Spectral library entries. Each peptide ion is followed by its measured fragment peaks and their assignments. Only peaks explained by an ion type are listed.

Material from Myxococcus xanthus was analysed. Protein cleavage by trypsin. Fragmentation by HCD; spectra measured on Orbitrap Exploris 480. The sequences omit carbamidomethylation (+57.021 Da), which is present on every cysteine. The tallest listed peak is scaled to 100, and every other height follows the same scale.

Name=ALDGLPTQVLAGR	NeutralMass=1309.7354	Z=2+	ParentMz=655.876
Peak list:
286.140 ... 13 int LDG
300.155 ... 5 b3
303.177 ... 3 y3
327.166 ... 2 int PTQ
357.177 ... 26 b4
416.261 ... 3 y4
421.249 ... 12 y8 2+
442.266 ... 14 int TQVL
515.332 ... 3 y5
744.435 ... 3 y7
841.489 ... 100 y8
954.580 ... 2 y9
1011.594 ... 7 y10
1126.620 ... 10 y11
$$$$
Confidence in the match: 0.99

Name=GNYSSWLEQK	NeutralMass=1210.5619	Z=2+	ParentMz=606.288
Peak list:
251.102 ... 9 int YS
257.160 ... 14 y2-H2O
258.110 ... 4 int EQ
258.143 ... 25 y2-NH3
274.118 ... 7 int SW
275.172 ... 28 y2
307.142 ... 4 a3
318.108 ... 8 b3-NH3
335.135 ... 13 b3
386.203 ... 30 y3-H2O
404.214 ... 25 y3
405.143 ... 10 b4-NH3
422.168 ... 4 b4
517.298 ... 35 y4
703.377 ... 36 y5
772.399 ... 6 y6-H2O
773.377 ... 4 y6-NH3
790.408 ... 76 y6
859.430 ... 6 y7-H2O
877.440 ... 100 y7
1040.504 ... 40 y8
$$$$
Confidence in the match: 0.99